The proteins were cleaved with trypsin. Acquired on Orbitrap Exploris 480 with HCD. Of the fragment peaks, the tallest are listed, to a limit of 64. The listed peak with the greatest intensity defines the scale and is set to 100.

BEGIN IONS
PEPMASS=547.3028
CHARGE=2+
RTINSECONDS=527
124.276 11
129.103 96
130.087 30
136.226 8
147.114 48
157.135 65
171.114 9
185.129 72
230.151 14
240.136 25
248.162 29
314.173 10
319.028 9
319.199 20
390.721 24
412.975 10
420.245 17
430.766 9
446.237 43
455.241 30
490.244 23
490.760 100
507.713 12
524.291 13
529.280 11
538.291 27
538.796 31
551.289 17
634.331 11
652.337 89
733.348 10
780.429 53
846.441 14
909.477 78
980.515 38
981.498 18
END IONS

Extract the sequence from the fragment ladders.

Since the precursor at m/z 547.3028 has charge 2+, its neutral mass is 1092.591 Da.

The y ladder begins at 19.018 (water plus a proton) and is read from the C-terminus:
y1 147.114: +128.096 = K
y2 248.162: +101.048 = T
y3 319.199: +71.037 = A
y4 420.245: +101.046 = T
y5 551.289: +131.044 = M
y6 652.337: +101.048 = T
y7 780.429: +128.092 = K
y8 909.477: +129.048 = E
y9 980.515: +71.038 = A
From the final y ion to the full peptide (MH+): 113.08 = L/I

b ions: N-terminus first, starting mass one proton (1.007):
b2 185.129: +184.122 = maybe A + L/I; order not shown
b3 314.173: +129.044 = E
b? 846.441: +532.268 = a gap (residues unknown)
MH+ - H2O - last b ion: 229.15 = maybe K + T; order not shown

For the matched peptide, LAEKTMTATK, the calculated mass is 1092.585 Da. Caveat: nothing in these steps tells L from I.

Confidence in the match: 0.99
Assigned peaks:
y1+: 147.114
y2+: 248.162
y3+: 319.199
y4+: 420.245
y5+: 551.289
y6+: 652.337
y7+: 780.429
y7++: 390.721
y8+: 909.477
y8++: 455.241
y9+: 980.515
y9++: 490.760
b2+: 185.129
b3+: 314.173
b8+: 846.441
y1-H2O+: 129.103
y1-NH3+: 130.087
y2-H2O+: 230.151
y6-H2O+: 634.331
y8-H2O++: 446.237
a2+: 157.135
precursor-H2O++: 538.291
precursor-NH3++: 538.796